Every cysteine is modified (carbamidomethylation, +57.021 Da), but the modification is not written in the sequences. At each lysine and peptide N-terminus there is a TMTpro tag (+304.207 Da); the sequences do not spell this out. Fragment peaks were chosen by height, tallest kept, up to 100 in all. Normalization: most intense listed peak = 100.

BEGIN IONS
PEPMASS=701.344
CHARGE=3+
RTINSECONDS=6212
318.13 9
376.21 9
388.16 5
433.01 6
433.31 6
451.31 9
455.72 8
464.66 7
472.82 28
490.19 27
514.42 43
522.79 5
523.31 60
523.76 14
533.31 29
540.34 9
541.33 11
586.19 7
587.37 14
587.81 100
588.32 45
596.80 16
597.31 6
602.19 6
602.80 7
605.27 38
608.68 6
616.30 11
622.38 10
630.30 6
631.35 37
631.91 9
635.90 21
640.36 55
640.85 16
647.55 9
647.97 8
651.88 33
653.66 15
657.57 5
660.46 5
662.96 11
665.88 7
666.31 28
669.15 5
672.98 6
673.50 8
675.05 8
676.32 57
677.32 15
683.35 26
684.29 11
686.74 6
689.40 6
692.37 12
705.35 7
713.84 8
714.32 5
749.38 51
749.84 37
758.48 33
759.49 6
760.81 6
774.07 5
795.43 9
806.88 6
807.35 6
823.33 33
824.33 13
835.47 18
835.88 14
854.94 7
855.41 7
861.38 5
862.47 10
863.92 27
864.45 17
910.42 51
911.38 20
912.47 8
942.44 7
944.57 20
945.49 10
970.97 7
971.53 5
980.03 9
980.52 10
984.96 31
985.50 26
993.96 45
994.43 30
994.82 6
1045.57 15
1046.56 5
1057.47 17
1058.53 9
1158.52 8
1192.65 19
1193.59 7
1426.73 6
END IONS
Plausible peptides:
* DLPQWTFSFADGGPYP 99%
PTMs: only the fixed ones
Molecular formula: C94[13C]7H137N19[15N]2O28
From protein: FAD-binding protein (KY5_6674, A0A291QJE3)
Residues: 85-100
Organism: Streptomyces formicae
Precursor neutral mass: 2101.010 Da
Cleavage: one end was not made by the enzyme
Order taken from the database: D1-L2, P14-Y15
Peak identities: 376.21 [y(3)], 433.31 [y(4)], 490.19 [y(5)], 523.31 [b(6)^2], 533.31 [b(2)], 605.27 [y(6)], 630.30 [b(3)], 631.35 [b(8)-H2O^2], 640.36 [b(8)^2], 676.32 [y(7)], 677.32 [y(7) 13C], 713.84 [b(9)^2], 749.38 [b(10)^2], 758.48 [b(4)], 759.49 [b(4) 13C], 806.88 [b(11)^2], 823.33 [y(8)], 824.33 [y(8) 13C], 835.47 [b(12)^2], 854.94 [b(13)-H2O^2], 863.92 [b(13)^2], 910.42 [y(9)], 911.38 [y(9) 13C], 944.57 [b(5)], 945.49 [b(5) 13C], 984.96 [b(15)-H2O^2], 993.96 [b(15)^2], 1045.57 [b(6)], 1046.56 [b(6) 13C], 1057.47 [y(10)], 1058.53 [y(10) 13C], 1158.52 [y(11)], 1192.65 [b(7)], 1193.59 [b(7) 13C], 1426.73 [b(9)]

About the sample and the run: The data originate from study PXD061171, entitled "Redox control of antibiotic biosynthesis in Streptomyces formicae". Sample from Streptomyces formicae. The sample: material: whole-cell biomass; medium: SFM agar; time: 5 days growth. Protease: trypsin. The instrument in this experiment was Orbitrap Eclipse; ions were fragmented by CID. Fragment masses are of low resolution, good to about 0.5 m/z.